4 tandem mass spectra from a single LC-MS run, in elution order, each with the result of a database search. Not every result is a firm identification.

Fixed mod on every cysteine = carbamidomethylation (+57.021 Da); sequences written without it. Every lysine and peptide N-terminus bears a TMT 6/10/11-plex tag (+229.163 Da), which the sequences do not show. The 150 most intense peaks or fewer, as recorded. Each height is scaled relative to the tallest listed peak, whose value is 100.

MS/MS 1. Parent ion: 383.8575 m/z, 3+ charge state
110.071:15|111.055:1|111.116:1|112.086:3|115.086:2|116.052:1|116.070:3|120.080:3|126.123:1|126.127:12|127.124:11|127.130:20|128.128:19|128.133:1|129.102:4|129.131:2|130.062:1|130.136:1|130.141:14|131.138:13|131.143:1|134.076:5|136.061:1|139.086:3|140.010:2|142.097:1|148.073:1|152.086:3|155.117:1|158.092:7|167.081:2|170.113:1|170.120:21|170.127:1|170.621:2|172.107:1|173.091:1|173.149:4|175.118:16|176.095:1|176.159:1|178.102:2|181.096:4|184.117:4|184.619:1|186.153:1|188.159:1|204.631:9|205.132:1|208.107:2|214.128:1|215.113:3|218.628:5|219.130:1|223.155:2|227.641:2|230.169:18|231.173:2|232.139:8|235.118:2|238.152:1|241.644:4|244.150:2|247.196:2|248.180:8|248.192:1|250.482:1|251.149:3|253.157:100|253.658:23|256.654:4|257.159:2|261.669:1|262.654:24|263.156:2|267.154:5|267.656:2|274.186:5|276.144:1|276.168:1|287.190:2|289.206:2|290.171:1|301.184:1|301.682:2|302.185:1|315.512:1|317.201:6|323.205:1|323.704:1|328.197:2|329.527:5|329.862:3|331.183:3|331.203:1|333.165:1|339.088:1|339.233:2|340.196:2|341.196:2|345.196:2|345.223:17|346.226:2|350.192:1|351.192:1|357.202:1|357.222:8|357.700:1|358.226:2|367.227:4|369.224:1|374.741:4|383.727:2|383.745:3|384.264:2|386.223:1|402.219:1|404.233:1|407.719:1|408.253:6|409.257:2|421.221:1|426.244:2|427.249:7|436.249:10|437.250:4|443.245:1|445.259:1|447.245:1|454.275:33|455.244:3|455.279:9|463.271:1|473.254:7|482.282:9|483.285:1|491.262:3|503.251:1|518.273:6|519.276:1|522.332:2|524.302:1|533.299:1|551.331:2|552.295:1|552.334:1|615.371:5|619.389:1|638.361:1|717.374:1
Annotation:
m/z 175.118: y1 +R
m/z 232.139: y2 +G
m/z 345.223: y3 +L
m/z 482.282: y4 +H
m/z 241.644: y4++
m/z 290.171: y5++ +P
m/z 317.201: b1 +S
m/z 404.233: b2 +S
m/z 158.092: y1-NH3
m/z 214.128: y2-H2O
m/z 215.113: y2-NH3
m/z 328.197: y3-NH3
m/z 386.223: b2-H2O
m/z 473.254: b3-H3PO4
m/z 289.206: a1
m/z 110.071: immonium H
m/z 112.086: immonium R-NH3
m/z 230.169: tag ion
m/z 126.123: reporter
m/z 126.127: reporter
m/z 127.124: reporter
m/z 127.130: reporter
m/z 128.128: reporter
m/z 128.133: reporter
m/z 129.131: reporter
m/z 130.136: reporter
m/z 130.141: reporter
m/z 131.138: reporter
m/z 131.143: reporter
m/z 231.173: tag ion isotope
m/z 346.226: y3 isotope
m/z 483.285: y4 isotope
Rank 1: SSS[Phospho]PHLGR
Reliability: 95%
Precursor mass error: -3.1 ppm; Share of listed intensity explained: 32%

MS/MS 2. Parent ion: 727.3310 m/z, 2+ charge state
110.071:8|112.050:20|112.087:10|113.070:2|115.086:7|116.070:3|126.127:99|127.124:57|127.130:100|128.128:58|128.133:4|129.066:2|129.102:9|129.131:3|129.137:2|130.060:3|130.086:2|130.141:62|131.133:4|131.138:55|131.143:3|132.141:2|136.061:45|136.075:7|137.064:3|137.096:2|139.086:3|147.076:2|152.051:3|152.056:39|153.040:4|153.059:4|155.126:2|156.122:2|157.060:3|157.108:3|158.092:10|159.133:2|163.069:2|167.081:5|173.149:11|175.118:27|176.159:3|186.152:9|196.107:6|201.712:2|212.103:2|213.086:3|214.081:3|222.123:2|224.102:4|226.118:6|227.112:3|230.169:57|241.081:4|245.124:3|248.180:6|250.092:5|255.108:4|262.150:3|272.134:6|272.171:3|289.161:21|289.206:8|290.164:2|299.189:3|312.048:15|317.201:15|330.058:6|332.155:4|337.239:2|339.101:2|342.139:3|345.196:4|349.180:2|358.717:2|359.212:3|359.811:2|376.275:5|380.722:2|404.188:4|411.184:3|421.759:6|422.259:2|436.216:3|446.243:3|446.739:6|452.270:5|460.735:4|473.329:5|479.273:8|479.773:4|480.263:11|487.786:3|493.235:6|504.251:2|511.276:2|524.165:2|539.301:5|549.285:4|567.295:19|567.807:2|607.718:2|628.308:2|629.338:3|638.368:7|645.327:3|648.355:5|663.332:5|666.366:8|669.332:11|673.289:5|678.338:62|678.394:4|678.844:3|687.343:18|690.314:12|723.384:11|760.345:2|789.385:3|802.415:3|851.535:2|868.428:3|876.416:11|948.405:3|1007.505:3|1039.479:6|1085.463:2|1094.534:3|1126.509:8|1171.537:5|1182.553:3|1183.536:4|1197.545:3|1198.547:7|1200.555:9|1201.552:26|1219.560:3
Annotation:
m/z 175.118: y1 +R
m/z 262.150: y2 +S
m/z 349.180: y3 +S
m/z 436.216: y4 +S
m/z 493.235: y5 +G
m/z 317.201: b1 +S
m/z 480.263: b2 +Y
m/z 567.295: b3 +S
m/z 666.366: b4 +V
m/z 723.384: b5 +G
m/z 157.108: y1-H2O
m/z 158.092: y1-NH3
m/z 245.124: y2-NH3
m/z 332.155: y3-NH3
m/z 690.314: y8-H3PO4
m/z 789.385: y9-H3PO4
m/z 876.416: y10-H3PO4
m/z 1039.479: y11-H3PO4
m/z 549.285: b3-H2O
m/z 648.355: b4-H2O
m/z 1007.505: b9-H3PO4
m/z 1094.534: b10-H3PO4
m/z 289.206: a1
m/z 452.270: a2
m/z 539.301: a3
m/z 638.368: a4
m/z 678.338: prec-H3PO4++
m/z 112.087: immonium R-NH3
m/z 136.075: immonium Y
m/z 230.169: tag ion
m/z 126.127: reporter
m/z 127.124: reporter
m/z 127.130: reporter
m/z 128.128: reporter
m/z 128.133: reporter
m/z 129.131: reporter
m/z 129.137: reporter
m/z 130.141: reporter
m/z 131.133: reporter
m/z 131.138: reporter
m/z 131.143: reporter
m/z 132.141: reporter isotope
m/z 678.844: prec-H3PO4++ isotope
Rank 1: SYSVGAS[Phospho]GSSSR
Reliability: 99%
Precursor mass error: +1.8 ppm; Share of listed intensity explained: 60%

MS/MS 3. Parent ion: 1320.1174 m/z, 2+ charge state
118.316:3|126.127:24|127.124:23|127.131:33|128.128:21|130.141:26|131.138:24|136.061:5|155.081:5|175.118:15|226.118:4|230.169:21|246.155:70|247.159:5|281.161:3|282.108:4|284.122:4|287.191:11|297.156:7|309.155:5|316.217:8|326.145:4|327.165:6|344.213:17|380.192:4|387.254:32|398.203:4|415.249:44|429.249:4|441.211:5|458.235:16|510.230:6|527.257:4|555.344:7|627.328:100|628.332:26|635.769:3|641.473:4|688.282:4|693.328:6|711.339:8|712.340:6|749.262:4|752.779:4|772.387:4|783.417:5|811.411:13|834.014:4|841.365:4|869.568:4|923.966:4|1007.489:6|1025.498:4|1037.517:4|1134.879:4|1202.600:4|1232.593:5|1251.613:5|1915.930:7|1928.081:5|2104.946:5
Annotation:
m/z 175.118: y1 +R
m/z 246.155: y2 +A
m/z 458.235: y4 +PD
m/z 287.191: b1 +G
m/z 344.213: b2 +G
m/z 415.249: b3 +A
m/z 627.328: b5 +PD
m/z 811.411: b7 +PS
m/z 441.211: y4-NH3
m/z 527.257: y5-H3PO4
m/z 711.339: y7-H3PO4
m/z 1007.489: y10-H3PO4
m/z 1232.593: y13-H3PO4
m/z 316.217: a2
m/z 387.254: a3
m/z 783.417: a7
m/z 155.081: int. PG
m/z 226.118: int. QP
m/z 284.122: int. APD
m/z 297.156: int. PAQ
m/z 327.165: int. PGAT
m/z 398.203: int. PGATA
m/z 230.169: tag ion
m/z 126.127: reporter
m/z 127.124: reporter
m/z 127.131: reporter
m/z 128.128: reporter
m/z 130.141: reporter
m/z 131.138: reporter
m/z 247.159: y2 isotope
m/z 628.332: b5 isotope
m/z 712.340: y7-H3PO4 isotope
Rank 1: GGAPDPSPGATATPGAPAQPSS[Phospho]PDAR
Reliability: 85%
Precursor mass error: -0.9 ppm; Share of listed intensity explained: 83%

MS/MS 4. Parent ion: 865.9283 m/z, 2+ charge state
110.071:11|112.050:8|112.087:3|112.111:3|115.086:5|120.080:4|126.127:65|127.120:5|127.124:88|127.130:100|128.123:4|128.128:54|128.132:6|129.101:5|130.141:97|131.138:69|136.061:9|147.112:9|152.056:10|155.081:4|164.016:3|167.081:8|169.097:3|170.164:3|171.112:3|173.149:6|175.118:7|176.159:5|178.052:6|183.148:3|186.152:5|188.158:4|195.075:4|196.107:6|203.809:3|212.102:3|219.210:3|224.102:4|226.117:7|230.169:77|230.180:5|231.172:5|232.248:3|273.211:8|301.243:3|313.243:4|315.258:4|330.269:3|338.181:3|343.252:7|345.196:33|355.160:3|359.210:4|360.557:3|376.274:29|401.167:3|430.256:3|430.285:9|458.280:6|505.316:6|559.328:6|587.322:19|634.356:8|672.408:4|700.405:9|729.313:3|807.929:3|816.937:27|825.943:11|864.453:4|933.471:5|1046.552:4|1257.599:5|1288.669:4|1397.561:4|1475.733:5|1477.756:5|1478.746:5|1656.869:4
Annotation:
m/z 376.274: y1 +K
m/z 505.316: y2 +E
m/z 634.356: y3 +E
m/z 345.196: b1 +D
m/z 458.280: b2 +I
m/z 587.322: b3 +E
m/z 700.405: b4 +I
m/z 933.471: y6-H3PO4
m/z 1046.552: y7-H3PO4
m/z 1288.669: y9-H3PO4
m/z 1257.599: b9-H3PO4
m/z 430.285: a2
m/z 559.328: a3
m/z 672.408: a4
m/z 816.937: prec-H3PO4++
m/z 230.169: tag ion
m/z 126.127: reporter
m/z 127.120: reporter
m/z 127.124: reporter
m/z 127.130: reporter
m/z 128.123: reporter
m/z 128.128: reporter
m/z 128.132: reporter
m/z 130.141: reporter
m/z 131.138: reporter
m/z 231.172: tag ion isotope
Rank 1: DIEIS[Phospho]TEEEK
Reliability: 55%
Next best: DIEIST[Phospho]EEEK (confidence 40%)
Localization is not certain.

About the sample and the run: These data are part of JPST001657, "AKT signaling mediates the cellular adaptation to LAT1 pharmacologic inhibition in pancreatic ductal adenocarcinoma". Organism of origin: Homo sapiens. Cell lysates digested, labelled with tandem mass tags, phosphopeptides enriched by immobilized metal affinity chromatography (stepwise elution fractions); LC-MS/MS on a Q Exactive with MS2-based TMT quantitation. Digestion of the proteins employed trypsin. Instrument | Q Exactive.